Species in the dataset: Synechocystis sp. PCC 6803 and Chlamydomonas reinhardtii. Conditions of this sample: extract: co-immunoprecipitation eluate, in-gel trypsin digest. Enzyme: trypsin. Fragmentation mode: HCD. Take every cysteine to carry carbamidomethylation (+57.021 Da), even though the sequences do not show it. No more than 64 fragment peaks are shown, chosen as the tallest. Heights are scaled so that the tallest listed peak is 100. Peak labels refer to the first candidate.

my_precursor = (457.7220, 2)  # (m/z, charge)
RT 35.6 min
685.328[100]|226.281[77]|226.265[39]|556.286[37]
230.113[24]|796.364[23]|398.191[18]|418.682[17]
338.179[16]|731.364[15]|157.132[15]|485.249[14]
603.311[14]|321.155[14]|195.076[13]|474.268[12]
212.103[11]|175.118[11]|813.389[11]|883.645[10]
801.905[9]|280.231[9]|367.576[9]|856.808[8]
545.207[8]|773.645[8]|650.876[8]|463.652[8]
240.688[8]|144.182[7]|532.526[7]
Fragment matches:
175.118 y1
338.179 y2
485.249 y3
556.286 y4
685.328 y5
813.389 y6
230.113 b2
321.155 y2-NH3
796.364 y6-NH3
398.191 y6-H2O++
212.103 b2-H2O
Suggested sequence: TQEAFYR
Certainty: very high
Error: +0.1 ppm
Explained intensity: 48%
Bond coverage: 6 of 6
Organism: Chlamydomonas reinhardtii
Measured neutral mass: 913.429 Da